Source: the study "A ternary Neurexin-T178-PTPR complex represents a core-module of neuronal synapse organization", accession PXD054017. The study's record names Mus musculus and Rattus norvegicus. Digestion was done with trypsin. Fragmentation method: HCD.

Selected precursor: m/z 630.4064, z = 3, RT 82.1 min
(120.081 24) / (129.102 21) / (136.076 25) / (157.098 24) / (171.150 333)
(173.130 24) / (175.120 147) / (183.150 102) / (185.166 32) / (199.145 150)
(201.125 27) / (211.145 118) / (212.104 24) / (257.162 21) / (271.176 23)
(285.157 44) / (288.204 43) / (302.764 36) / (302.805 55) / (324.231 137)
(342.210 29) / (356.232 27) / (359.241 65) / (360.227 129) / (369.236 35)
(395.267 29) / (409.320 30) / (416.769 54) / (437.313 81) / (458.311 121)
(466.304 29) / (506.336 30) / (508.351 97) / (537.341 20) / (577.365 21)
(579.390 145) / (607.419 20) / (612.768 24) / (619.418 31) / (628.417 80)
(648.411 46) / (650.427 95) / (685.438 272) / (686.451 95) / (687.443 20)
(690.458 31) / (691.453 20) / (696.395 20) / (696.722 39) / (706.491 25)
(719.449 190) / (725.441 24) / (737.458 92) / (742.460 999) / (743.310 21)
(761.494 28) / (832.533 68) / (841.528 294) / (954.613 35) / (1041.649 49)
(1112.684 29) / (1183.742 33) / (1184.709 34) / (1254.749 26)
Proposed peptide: VVPILLAAASLVGGGLVALR
Match confidence: near certain
Modified residues: none
Precursor mass error: +5.3 ppm
Share of listed intensity explained: 69%
Backbone bonds with an ion: 14 of 19
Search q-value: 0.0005
Organism: Rattus norvegicus
Measured neutral mass: 1888.197 Da
Order not fixed by the main ion series: P3-L6, G15-L16
Matched peaks: {"y1 +R": 175.120, "y2 +L": 288.204, "y3 +A": 359.241, "y4 +V": 458.311, "y6 +GL": 628.417, "y7 +G": 685.438, "y8 +G": 742.460, "y9 +V": 841.528, "y10 +L": 954.613, "y11 +S": 1041.649, "y12 +A": 1112.684, "y14 +AA": 1254.749, "b2 +VV": 199.145, "b7": 706.491, "y2-NH3": 271.176, "y8-NH3": 725.441, "a2": 171.150, "int VG-CO": 129.102, "int VG": 157.098, "int SL-CO": 173.130, "int PI-CO": 183.150, "int SL": 201.125, "int PI": 211.145, "int GGGL": 285.157, "int PIL": 324.231, "int PILL": 437.313, "int PILLA": 508.351, "int PILLAA": 579.390}